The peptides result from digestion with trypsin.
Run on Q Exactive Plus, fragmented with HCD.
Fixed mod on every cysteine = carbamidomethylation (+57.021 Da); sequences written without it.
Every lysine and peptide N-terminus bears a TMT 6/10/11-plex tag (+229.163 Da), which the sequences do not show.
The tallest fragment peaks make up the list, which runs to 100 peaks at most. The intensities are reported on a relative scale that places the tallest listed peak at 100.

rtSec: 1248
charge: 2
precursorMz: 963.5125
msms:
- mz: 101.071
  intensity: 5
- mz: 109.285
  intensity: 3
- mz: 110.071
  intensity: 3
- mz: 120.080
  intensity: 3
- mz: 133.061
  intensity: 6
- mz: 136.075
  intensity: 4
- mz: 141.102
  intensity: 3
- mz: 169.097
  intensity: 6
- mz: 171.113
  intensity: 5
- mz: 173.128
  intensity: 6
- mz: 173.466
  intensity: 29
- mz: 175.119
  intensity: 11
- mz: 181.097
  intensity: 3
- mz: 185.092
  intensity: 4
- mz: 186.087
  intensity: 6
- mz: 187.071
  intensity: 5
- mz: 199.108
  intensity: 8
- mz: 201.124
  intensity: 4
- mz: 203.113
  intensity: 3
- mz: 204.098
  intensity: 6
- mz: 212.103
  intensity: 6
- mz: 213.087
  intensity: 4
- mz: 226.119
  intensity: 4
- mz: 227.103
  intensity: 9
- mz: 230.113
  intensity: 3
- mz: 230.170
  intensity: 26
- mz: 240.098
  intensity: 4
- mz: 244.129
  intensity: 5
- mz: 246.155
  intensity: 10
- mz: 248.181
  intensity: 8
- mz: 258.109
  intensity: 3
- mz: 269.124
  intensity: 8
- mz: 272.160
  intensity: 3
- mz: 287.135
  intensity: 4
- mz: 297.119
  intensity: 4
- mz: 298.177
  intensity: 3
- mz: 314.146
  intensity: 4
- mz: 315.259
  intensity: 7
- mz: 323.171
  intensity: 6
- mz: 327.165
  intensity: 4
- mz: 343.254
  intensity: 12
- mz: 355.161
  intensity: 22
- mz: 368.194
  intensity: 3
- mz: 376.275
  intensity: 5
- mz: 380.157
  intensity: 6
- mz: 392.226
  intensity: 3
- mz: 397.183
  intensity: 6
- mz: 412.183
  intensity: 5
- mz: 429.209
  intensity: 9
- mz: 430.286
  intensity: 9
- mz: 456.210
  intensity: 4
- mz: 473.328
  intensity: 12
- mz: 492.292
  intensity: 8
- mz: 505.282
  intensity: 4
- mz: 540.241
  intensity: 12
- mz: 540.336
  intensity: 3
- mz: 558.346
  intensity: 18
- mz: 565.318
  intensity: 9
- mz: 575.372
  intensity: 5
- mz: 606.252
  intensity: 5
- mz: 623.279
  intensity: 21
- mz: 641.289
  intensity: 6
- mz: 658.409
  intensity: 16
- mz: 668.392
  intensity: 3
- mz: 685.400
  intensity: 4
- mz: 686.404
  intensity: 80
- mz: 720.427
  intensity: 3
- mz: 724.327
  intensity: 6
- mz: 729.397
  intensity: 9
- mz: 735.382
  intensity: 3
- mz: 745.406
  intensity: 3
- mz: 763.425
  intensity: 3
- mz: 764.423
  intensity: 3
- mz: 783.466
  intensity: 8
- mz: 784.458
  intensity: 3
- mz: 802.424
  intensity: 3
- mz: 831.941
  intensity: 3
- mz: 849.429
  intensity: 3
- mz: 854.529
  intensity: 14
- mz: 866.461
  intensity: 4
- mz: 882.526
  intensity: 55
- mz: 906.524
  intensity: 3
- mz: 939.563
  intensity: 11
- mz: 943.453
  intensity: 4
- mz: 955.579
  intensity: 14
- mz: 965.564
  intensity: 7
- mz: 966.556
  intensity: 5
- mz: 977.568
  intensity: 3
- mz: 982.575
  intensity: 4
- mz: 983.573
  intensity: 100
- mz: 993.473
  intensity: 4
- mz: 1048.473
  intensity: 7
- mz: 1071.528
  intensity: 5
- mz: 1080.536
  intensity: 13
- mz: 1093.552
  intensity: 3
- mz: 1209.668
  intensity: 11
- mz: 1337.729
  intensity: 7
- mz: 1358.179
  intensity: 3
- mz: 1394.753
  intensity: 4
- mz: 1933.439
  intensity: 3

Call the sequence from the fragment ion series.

Neutral precursor mass: 1925.010 Da, from m/z 963.5125 at charge 2+.

Here is the y series, read from the C-terminus and starting from water plus a proton (19.018):
y1 133.061: +114.043 = N
y2 204.098: +71.037 = A
y(n) 943.453: +739.355 = residues not identified by this step
The whole peptide (MH+) lies 982.56 above the last y ion, matching residues not identified by this step

b-ion ladder, read starting at the N-terminus, from a single proton (1.007):
b1 343.254: +342.247 = L/I with the terminal +229.16
b2 430.286: +87.032 = S
b3 558.346: +128.060 = Q
b4 686.404: +128.058 = Q
b5 783.466: +97.062 = P
b6 882.526: +99.060 = V
b7 983.573: +101.047 = T
b9 1209.668: +226.095 = a gap consistent with E + P
b10 1337.729: +128.061 = Q
b11 1394.753: +57.024 = G

b 1394.753 plus y 204.098 differs from the neutral mass plus two protons by 328.17 = residues not identified by this step

Reading, N- to C-terminus: LSQQPVT{226.095}QG{328.17}AN (unresolved stretches are given as masses). Any L could be I.

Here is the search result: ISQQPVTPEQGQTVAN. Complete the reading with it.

226.095: PE, 226.095 by calculation
328.17: QTV, 328.175 by calculation
Its calculated mass is 1925.006 Da, and the precursor gives 1925.010.

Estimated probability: 99%
Matched peaks: 133.061 [y1]; 204.098 [y2]; 943.453 [y9]; 343.254 [b1]; 430.286 [b2]; 558.346 [b3]; 686.404 [b4]; 783.466 [b5]; 882.526 [b6]; 983.573 [b7]; 1209.668 [b9]; 1337.729 [b10]; 1394.753 [b11]; 186.087 [y2-H2O]; 187.071 [y2-NH3]; 540.336 [b3-H2O]; 668.392 [b4-H2O]; 965.564 [b7-H2O]; 966.556 [b7-NH3]; 315.259 [a1]; 658.409 [a4]; 854.529 [a6]; 955.579 [a7]; 171.113 [VA internal]; 173.128 [VT-CO internal]; 181.097 [TP-H2O internal]; 199.108 [TP internal]; 201.124 [VT internal]; 212.103 [QT-H2O internal]; 226.119 [QP internal]; 227.103 [PE internal]; 230.113 [QT internal]; 240.098 [EQ-H2O internal]; 258.109 [EQ internal]; 269.124 [GQT-H2O internal]; 272.160 [TVA internal]; 287.135 [GQT internal]; 298.177 [PVT internal]; 314.146 [QGQ internal]; 355.161 [PEQ internal]; 412.183 [PEQG internal]; 456.210 [TPEQ internal]; 540.241 [PEQGQ internal]; 641.289 [PEQGQT internal]; 101.071 [Q immonium]; 230.170 [whole tag]